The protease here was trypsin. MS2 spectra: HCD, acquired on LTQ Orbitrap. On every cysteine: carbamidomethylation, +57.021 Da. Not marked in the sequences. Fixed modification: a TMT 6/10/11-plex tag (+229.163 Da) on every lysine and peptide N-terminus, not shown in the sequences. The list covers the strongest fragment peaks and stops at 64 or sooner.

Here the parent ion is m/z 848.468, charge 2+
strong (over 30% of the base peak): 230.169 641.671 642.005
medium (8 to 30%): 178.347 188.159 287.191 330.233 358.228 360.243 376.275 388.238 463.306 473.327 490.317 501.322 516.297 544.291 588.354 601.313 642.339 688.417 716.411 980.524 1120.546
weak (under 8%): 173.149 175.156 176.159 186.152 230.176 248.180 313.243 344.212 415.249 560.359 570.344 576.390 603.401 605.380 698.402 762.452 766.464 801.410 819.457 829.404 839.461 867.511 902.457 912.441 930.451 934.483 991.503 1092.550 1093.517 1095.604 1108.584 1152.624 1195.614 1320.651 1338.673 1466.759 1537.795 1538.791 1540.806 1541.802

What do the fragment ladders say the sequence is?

The precursor at m/z 848.468 with charge 2+ has a neutral mass of 1694.921 Da.

y series (read from the C-terminus; start 19.018, water plus a proton):
y1 376.275: +357.257 = K(+229.16)
y2 463.306: +87.031 = S
y3 576.390: +113.084 = L/I
y ion 762.452: +186.062 = tentatively W, or A + D, or E + G, order unknown
y ion 980.524: +218.072 = tentatively A + M(+15.99), or M + S, order unknown
y ion 1108.584: +128.060 = Q
y ion 1195.614: +87.030 = S
What is left from the last y ion to MH+: 500.31 = a gap, left open

b-ion ladder, read starting at the N-terminus, from a single proton (1.007):
b1 287.191: +286.184 = G with the terminal +229.16
b2 388.238: +101.047 = T
b3 501.322: +113.084 = L/I
b4 588.354: +87.032 = S
b5 716.411: +128.057 = Q
b7 934.483: +218.072 = tentatively A + M(+15.99), or M + S, order unknown
b8 991.503: +57.020 = G
b9 1120.546: +129.043 = E
b11 1320.651: +200.105 = tentatively L/I + S, or T + V, order unknown
Taking water and the last b ion from MH+ leaves 357.27 = K(+229.16)

Combined: GTLSQ<218.072>GELSK. These steps give only the mass of each gap. Any L could be I.

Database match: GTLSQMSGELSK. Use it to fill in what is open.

- MS: calculated 218.073, observed 218.072
Its calculated mass is 1694.928 Da, and the precursor gives 1694.921.

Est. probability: 99%
Annotated peaks: 230.169 cleaved tag | 287.191 b1 | 360.243 a2 | 376.275 y1 | 388.238 b2 | 463.306 y2 | 473.327 a3 | 501.322 b3 | 560.359 a4 | 570.344 b4-H2O | 576.390 y3 | 588.354 b4 | 688.417 a5 | 698.402 b5-H2O | 716.411 b5 | 762.452 y5 | 839.461 precursor-H2O++ | 934.483 b7 | 980.524 y7 | 991.503 b8 | 1092.550 a9 | 1108.584 y8 | 1120.546 b9 | 1195.614 y9 | 1320.651 b11